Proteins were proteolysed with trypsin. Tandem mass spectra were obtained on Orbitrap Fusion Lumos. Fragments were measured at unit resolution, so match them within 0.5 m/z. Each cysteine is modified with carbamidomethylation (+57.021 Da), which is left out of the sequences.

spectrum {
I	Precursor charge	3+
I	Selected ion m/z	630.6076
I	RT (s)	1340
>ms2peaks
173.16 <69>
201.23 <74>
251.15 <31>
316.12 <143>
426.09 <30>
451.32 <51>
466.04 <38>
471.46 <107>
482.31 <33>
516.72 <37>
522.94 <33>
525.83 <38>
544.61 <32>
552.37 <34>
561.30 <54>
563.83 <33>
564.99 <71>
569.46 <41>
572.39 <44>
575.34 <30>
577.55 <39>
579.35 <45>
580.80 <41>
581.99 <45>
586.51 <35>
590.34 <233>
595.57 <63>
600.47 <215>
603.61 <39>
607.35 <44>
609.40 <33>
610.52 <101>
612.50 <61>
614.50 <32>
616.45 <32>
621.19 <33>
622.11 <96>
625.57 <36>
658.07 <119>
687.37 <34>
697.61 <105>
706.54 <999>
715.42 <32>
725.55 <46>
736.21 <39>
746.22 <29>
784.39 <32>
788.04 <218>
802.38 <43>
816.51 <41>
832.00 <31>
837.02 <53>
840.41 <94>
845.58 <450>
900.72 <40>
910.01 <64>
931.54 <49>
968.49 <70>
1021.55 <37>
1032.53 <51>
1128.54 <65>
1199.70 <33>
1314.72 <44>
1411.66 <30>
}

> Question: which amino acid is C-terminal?
Arginine, i.e. R.

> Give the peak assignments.
482.31  y4
610.52  y5 +Q
840.41  y7 +DD
968.49  y8 +K
1128.54  y9 +C
564.99  y9^2
1199.70  y10 +A
600.47  y10^2
1314.72  y11 +D
658.07  y11^2
1411.66  y12 +P
706.54  y12^2
471.46  y12^3
788.04  y13^2 +Y
845.58  y14^2 +D
910.01  y15^2 +E
201.23  b2 +AE
316.12  b3 +D
697.61  y12-H2O^2
516.72  b9-H2O^2
173.16  a2

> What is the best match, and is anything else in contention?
{"AEDYPDACKDDQGHLR": 0.99}